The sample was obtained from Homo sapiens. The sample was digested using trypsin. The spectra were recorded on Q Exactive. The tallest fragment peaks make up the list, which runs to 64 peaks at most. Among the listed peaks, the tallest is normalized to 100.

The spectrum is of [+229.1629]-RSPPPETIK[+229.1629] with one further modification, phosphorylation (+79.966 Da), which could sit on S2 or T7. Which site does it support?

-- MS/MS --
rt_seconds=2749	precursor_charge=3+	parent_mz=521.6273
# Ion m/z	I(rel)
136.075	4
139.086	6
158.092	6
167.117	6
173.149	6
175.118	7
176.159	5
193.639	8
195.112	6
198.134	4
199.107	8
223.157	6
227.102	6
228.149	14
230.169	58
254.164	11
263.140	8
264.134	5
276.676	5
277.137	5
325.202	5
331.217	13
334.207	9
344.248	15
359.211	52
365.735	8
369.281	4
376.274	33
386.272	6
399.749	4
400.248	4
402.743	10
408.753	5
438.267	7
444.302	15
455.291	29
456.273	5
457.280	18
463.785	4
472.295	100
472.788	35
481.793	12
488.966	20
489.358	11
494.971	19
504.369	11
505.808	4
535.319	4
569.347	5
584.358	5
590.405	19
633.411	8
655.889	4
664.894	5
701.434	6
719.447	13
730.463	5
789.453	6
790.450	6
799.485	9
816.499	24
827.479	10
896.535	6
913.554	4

The ions y6++ at 457.280, y3 at 590.405 and y5 at 816.499 fit S2 and not T7. Result: site S2, [+229.1629]-RS[+79.9663]PPPETIK[+229.1629].

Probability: 0.99
Labelled peaks: 193.639 b1++, 228.149 b2-H3PO4++, 230.169 cleaved tag, 276.676 b3-H3PO4++, 277.137 b2++, 325.202 b4-H3PO4++, 376.274 y1, 386.272 b1, 399.749 y5-H2O++, 408.753 y5++, 455.291 b2-H3PO4, 457.280 y6++, 488.966 parent-H3PO4+++, 489.358 y2, 505.808 y7++, 590.405 y3, 701.434 y4-H2O, 719.447 y4, 816.499 y5, 913.554 y6